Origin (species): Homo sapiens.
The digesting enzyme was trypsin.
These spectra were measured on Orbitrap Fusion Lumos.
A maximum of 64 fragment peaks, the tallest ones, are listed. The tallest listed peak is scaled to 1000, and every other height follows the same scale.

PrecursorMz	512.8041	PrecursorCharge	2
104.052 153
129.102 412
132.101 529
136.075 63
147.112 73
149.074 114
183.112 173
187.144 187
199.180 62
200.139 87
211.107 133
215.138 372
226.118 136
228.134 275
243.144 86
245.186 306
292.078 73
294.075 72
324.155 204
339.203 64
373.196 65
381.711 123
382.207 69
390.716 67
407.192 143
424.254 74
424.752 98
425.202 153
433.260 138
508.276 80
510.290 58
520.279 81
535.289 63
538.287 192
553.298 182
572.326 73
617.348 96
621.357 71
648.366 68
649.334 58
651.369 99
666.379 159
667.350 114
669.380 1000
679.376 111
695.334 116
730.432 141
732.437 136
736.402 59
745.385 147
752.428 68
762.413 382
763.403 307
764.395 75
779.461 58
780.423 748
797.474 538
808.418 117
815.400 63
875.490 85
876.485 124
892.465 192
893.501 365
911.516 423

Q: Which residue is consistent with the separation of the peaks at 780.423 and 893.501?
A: The observed gap, 113.078, agrees with the residue mass of leucine or isoleucine (L/I), 113.084.

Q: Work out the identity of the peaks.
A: y1+ +I (132.101), y2+ +L (245.186), y5+ +PET (572.326), y6+ +P (669.380), y7+ +K (797.474), y8+ +N (911.516), b2+ +LN (228.134), b6+ (679.376), b7+ +T (780.423), b7++ (390.716), b8+ +L (893.501), y6-H2O+ (651.369), y7-H2O+ (779.461), b2-NH3+ (211.107), b3-NH3+ (339.203), b7-H2O+ (762.413), b7-NH3+ (763.403), b7-H2O++ (381.711), b8-H2O+ (875.490), b8-NH3+ (876.485), a2+ (200.139), a7+ (752.428), TL-CO internal (187.144), TL internal (215.138), NK internal (243.144), PPE internal (324.155), PPET internal (425.202), PPETL internal (538.287)

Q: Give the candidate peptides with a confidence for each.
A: {"LNKPPETLI": 0.99}